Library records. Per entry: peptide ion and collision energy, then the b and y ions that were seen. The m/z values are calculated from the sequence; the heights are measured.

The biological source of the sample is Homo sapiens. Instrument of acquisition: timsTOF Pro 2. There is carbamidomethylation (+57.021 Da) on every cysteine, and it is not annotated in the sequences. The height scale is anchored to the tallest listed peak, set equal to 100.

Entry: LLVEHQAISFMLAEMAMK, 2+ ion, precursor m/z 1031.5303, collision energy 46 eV
227.175 20 b2
278.153 10 y2
326.244 22 b3
349.190 23 y3
480.231 57 y4
592.345 100 b5
609.273 21 y5
720.404 10 b6
791.441 41 b7
904.525 40 b8
924.435 14 y8
1138.625 19 b10
1158.536 30 y10
1269.666 10 b11
1271.620 39 y11
1342.657 46 y12
1382.750 36 b12
1470.715 43 y13
1582.830 11 b14
1607.774 25 y14

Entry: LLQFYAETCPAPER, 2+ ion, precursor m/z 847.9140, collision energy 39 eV
227.175 54 b2
355.234 42 b3
401.214 42 y3
472.251 36 y4
502.302 26 b4
569.304 100 y5
665.366 22 b5
729.335 74 y6
736.403 10 b6
830.383 33 y7
865.445 26 b7
959.425 69 y8
966.493 19 b8
1030.462 40 y9
1126.524 36 b9
1193.526 48 y10
1294.614 8 b11
1340.594 43 y11
1468.653 16 y12
1581.737 9 y13

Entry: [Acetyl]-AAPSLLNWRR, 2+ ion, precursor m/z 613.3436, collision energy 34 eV
282.145 20 b3
331.220 72 y2
369.177 72 b4
482.261 16 b5
595.345 38 b6
744.426 19 y5
857.510 45 y6
944.542 100 y7
1041.595 42 y8

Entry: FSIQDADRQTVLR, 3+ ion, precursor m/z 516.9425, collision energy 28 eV
386.743 63 y6^2
479.775 88 y8^2
488.319 100 y4
537.289 71 y9^2
601.318 96 y10^2
657.860 90 y11^2
701.376 43 y12^2

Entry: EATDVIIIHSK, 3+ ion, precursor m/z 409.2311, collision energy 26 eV
234.145 56 y2
371.204 100 y3
405.266 24 y7^2
417.162 34 b4
462.779 44 y8^2
484.288 67 y4
516.230 35 b5
540.290 26 b10^2
597.372 91 y5
629.314 12 b6
710.456 31 y6
924.551 43 y8

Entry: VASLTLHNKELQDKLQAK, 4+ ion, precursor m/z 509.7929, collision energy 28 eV
418.735 47 b8^2
587.388 90 y5
657.872 47 y11^2
667.875 69 b12^2
702.414 96 y6
725.388 20 b13^2
726.402 86 y12^2
782.944 20 y13^2
830.473 43 y7
833.468 100 y14^2
933.526 51 y16^2
943.557 20 y8
1072.600 20 y9
1314.738 20 y11

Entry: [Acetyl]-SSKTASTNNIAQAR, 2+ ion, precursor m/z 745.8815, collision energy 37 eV
246.156 42 y2
345.177 28 b3
374.215 9 y3
445.252 100 y4
446.225 17 b4
517.262 57 b5
558.336 8 y5
604.294 63 b6
786.422 34 y7
887.469 16 y8
933.427 8 b9
974.501 67 y9
1045.538 44 y10
1046.511 16 b10
1117.548 21 b11
1146.586 19 y11
1316.644 8 b13

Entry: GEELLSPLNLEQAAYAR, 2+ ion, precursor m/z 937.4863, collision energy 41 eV
316.114 54 b3
409.219 39 y3
429.198 88 b4
480.257 40 y4
542.282 100 b5
551.294 30 y5
629.314 42 b6
679.352 10 y6
726.367 21 b7
808.395 75 y7
839.451 9 b8
921.479 9 y8
1035.522 20 y9
1066.578 9 b10
1148.606 9 y10
1245.659 60 y11
1323.679 9 b12
1332.691 44 y12
1445.775 30 y13
1465.753 42 b14

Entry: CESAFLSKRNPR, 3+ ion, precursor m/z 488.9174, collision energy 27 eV
272.172 8 y2
290.081 17 b2
335.709 9 y5^2
377.113 6 b3
379.225 6 y6^2
435.767 18 y7^2
509.301 83 y8^2
542.316 11 y4
544.820 22 y9^2
588.336 100 y10^2
652.857 14 y11^2
757.443 10 y6

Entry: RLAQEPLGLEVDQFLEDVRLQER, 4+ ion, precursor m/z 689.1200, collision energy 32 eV
341.230 33 b3
400.741 13 y6^2
469.288 77 b4
554.311 29 b10^2
579.317 78 y9^2
598.331 100 b5
603.846 56 b11^2
774.394 51 y12^2
808.468 38 b7
865.489 40 b8
973.503 59 y16^2
978.573 54 b9
1030.045 42 y17^2

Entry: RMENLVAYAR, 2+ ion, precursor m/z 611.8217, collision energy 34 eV
246.156 100 y2
409.219 13 y3
480.257 42 y4
644.318 12 b5
743.387 42 b6
806.452 39 y7
814.424 62 b7
935.495 11 y8
977.487 12 b8
1048.524 58 b9
1066.535 39 y9

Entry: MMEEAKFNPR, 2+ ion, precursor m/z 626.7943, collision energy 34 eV
263.088 54 b2
272.172 22 y2
386.215 31 y3
392.131 35 b3
521.173 29 b4
533.283 74 y4
592.211 19 b5
661.378 41 y5
732.415 36 y6
861.458 37 y7
867.374 6 b7
990.500 100 y8
1121.541 29 y9